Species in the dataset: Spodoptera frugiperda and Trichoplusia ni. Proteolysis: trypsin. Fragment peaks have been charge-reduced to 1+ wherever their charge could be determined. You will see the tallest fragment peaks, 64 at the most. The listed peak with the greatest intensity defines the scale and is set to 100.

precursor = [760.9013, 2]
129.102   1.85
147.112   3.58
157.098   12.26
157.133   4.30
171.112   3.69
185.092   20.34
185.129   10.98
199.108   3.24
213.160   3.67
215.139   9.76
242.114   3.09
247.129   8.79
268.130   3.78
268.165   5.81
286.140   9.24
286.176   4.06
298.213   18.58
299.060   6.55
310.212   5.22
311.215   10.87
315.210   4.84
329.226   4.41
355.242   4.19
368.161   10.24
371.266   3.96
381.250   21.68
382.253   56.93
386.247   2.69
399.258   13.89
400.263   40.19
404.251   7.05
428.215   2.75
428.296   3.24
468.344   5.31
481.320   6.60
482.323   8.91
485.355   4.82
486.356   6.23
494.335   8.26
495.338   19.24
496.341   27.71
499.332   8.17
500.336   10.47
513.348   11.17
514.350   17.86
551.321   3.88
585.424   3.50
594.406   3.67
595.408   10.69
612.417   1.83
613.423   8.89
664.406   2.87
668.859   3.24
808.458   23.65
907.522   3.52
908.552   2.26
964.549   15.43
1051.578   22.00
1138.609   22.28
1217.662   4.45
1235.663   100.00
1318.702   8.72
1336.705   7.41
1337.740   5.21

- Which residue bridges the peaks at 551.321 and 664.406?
  A residue mass of 113.084, that of leucine or isoleucine (L/I), matches the observed gap of 113.085.

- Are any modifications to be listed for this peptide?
  The answer is no.

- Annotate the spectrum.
  147.112 = y1 +K | 404.251 = y4 +SGL | 551.321 = y5 +F | 664.406 = y6 +L | 808.458 = y8 +GS | 907.522 = y9 +V | 964.549 = y10 +G | 1051.578 = y11 +S | 1138.609 = y12 +S | 1235.663 = y13 +P | 1336.705 = y14 +T | 668.859 = y14^2+ | 185.092 = b2 +SP | 286.140 = b3 +T | 129.102 = y1-H2O | 1217.662 = y13-H2O | 1318.702 = y14-H2O | 268.130 = b3-H2O | 157.098 = a2 | 428.215 = internal PSSGV

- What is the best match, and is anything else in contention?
  SPTPSSGVGSLFSGLK
Confidence: very high, 99%